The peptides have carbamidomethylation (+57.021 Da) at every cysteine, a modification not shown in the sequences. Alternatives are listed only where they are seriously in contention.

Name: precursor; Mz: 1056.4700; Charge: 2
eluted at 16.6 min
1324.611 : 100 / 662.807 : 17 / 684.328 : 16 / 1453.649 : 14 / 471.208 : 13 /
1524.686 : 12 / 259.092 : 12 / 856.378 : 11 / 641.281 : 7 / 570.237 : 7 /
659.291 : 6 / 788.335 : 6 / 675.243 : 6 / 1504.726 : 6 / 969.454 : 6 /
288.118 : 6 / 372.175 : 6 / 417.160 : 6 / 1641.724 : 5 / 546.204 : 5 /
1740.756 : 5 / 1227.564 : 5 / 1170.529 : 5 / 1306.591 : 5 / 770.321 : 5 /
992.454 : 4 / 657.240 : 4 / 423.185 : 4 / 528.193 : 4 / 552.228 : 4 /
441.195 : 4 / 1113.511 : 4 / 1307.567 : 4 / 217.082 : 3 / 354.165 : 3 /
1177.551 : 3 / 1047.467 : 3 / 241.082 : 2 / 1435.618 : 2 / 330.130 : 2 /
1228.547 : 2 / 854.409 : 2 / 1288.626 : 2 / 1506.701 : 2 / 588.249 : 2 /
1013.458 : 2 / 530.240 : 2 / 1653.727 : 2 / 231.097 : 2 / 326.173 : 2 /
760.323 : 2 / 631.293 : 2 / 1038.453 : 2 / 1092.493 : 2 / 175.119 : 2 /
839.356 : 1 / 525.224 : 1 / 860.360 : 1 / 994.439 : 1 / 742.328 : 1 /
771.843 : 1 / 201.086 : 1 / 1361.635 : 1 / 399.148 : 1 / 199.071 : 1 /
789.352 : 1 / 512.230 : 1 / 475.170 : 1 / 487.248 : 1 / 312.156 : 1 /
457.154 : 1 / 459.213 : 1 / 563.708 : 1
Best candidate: EEISEAEPGGGSLGDGRPPEE
Estimated probability: 99%
Mods: none
Calculated monoisotopic mass: 2110.9291 Da
Precursor error: -1.7 ppm
Backbone bonds with an ion: 13 of 20
From protein: Eukaryotic peptide chain release factor GTP-binding subunit ERF3A (GSPT1, P15170)
Organism: Homo sapiens
Neutral mass: 2110.925 Da
Fragment assignments: 471.208 (y4); 684.328 (y6); 856.378 (y8); 969.454 (y9); 1113.511 (y11); 1170.529 (y12); 1227.564 (y13); 1324.611 (y14); 662.807 (y14 2+); 1453.649 (y15); 1524.686 (y16); 1653.727 (y17); 1740.756 (y18); 259.092 (b2); 372.175 (b3); 459.213 (b4); 588.249 (b5); 659.291 (b6); 788.335 (b7); 1641.724 (b17); 839.356 (y8-NH3); 1306.591 (y14-H2O); 1307.567 (y14-NH3); 1435.618 (y15-H2O); 241.082 (b2-H2O); 354.165 (b3-H2O); 441.195 (b4-H2O); 570.237 (b5-H2O); 641.281 (b6-H2O); 770.321 (b7-H2O); 231.097 (a2); 631.293 (a6); 1047.467 (precursor-H2O 2+); 199.071 (int(SE-H2O)); 201.086 (int(EA)); 217.082 (int(SE)); 288.118 (int(SEA)); 330.130 (int(EAE)); 417.160 (int(SEAE))

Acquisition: The sample was obtained from Homo sapiens. Tandem mass spectra were obtained by HCD.